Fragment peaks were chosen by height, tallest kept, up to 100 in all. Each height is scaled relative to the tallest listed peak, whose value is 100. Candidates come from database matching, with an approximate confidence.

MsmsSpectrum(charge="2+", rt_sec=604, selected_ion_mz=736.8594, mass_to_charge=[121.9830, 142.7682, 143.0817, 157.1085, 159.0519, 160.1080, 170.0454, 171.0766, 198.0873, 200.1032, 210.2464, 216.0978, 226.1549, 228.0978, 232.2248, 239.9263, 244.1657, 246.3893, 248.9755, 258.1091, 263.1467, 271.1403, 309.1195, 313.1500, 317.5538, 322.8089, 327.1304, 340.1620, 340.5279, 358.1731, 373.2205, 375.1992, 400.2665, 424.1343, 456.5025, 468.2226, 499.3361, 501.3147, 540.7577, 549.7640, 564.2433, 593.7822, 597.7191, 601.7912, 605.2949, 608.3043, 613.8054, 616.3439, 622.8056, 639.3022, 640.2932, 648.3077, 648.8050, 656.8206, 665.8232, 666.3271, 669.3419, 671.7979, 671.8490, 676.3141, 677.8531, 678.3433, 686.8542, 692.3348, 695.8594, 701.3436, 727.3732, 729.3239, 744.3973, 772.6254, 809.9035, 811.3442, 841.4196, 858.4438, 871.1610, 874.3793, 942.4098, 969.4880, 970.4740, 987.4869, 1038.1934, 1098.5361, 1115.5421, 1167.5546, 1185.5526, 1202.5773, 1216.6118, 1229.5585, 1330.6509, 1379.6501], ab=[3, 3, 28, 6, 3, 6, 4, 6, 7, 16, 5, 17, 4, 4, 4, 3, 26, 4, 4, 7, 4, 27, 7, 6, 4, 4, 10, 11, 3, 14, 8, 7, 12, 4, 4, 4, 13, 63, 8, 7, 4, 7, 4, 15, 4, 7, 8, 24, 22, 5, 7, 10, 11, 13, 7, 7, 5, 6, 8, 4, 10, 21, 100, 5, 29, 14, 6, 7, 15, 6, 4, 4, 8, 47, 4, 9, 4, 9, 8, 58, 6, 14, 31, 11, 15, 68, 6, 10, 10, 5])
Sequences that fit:
#1 AAQSQENQDTRPK, near certain
Theoretical neutral mass: 1471.7015 Da; Mass error: +1.8 ppm; Intensity explained: 55%; Source protein: Melanoma-associated antigen D2 (MAGED2, Q9UNF1); Species: Homo sapiens; Neutral mass: 1471.704 Da
Ion assignments: 244.1657 = y2, 400.2665 = y3, 501.3147 = y4, 616.3439 = y5, 744.3973 = y6, 858.4438 = y7, 987.4869 = y8, 1115.5421 = y9, 1202.5773 = y10, 601.7912 = y10²⁺, 1330.6509 = y11, 665.8232 = y11²⁺, 701.3436 = y12²⁺, 143.0817 = b2, 271.1403 = b3, 358.1731 = b4, 729.3239 = b7, 1229.5585 = b11, 226.1549 = y2-H2O, 727.3732 = y6-NH3, 841.4196 = y7-NH3, 969.4880 = y8-H2O, 549.7640 = y9-NH3²⁺, 1185.5526 = y10-NH3, 656.8206 = y11-H2O²⁺, 692.3348 = y12-H2O²⁺, 340.1620 = b4-H2O, 468.2226 = b5-H2O, 198.0873 = internal QS-H2O, 200.1032 = internal AQ, 216.0978 = internal QS, 258.1091 = internal QE, 666.3271 = y11²⁺ iso1

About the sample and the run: Sample organism: Homo sapiens. Sample details: clinical group: histologically normal; time: adult; material: monocytes; extract: basic reversed-phase peptide fractionation; method: basic reversed-phase fractionation, LTQ Orbitrap Elite; fraction: 18. MS/MS fragmentation: HCD.